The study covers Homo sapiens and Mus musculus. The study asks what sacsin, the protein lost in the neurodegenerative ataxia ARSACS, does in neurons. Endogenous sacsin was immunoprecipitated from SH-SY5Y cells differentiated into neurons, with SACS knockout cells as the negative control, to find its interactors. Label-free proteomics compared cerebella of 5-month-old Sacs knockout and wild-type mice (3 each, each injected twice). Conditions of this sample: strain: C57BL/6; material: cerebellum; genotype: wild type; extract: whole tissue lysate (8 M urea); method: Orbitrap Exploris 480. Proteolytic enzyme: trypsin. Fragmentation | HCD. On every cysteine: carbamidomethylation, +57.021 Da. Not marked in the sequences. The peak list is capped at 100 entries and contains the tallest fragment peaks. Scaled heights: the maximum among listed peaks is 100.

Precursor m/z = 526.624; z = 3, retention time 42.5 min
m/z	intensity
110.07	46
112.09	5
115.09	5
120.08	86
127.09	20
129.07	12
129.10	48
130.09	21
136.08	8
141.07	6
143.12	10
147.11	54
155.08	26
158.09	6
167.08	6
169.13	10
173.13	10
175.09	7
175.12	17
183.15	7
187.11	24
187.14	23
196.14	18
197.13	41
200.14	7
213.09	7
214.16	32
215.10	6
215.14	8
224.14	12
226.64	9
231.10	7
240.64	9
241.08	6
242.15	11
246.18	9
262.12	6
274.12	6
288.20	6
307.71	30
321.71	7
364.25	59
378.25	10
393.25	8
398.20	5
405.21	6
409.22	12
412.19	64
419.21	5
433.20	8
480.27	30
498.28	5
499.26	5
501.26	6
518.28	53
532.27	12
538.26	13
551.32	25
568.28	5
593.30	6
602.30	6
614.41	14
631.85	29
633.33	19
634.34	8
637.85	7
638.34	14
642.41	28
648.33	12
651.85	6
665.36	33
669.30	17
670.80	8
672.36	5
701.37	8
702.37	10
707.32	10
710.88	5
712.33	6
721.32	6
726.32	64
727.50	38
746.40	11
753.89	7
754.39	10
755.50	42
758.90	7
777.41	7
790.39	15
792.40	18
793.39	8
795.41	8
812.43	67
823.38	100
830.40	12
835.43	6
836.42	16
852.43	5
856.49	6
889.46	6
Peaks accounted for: 175.12 = y1, 409.22 = y3, 538.26 = y4, 669.30 = y5, 726.32 = y6, 823.38 = y7, 412.19 = y7++, 651.85 = y11++, 642.41 = b5, 321.71 = b5++, 755.50 = b6, 378.25 = b6++, 702.37 = b12++, 158.09 = y1-NH3, 614.41 = a5, 727.50 = a6, 112.09 = immonium R-NH3, 120.08 = immonium F
Sequence: FKRPIIPGMEFSR - very strong
Modifications: none
Molecular formula: C73H116N20O17S
Bonds covered: 8 of 12
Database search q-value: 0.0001
Neutral mass: 1576.850 Da
Stretches of unproven order: F1-K2, R3-I5, F11-S12
Further peaks fit a co-eluting peptide: QIFNGTFVK [z=2] - 147.11 = y1, 242.15 = b2, 246.18 = y2, 393.25 = y3, 551.32 = y5, 665.36 = y6, 812.43 = y7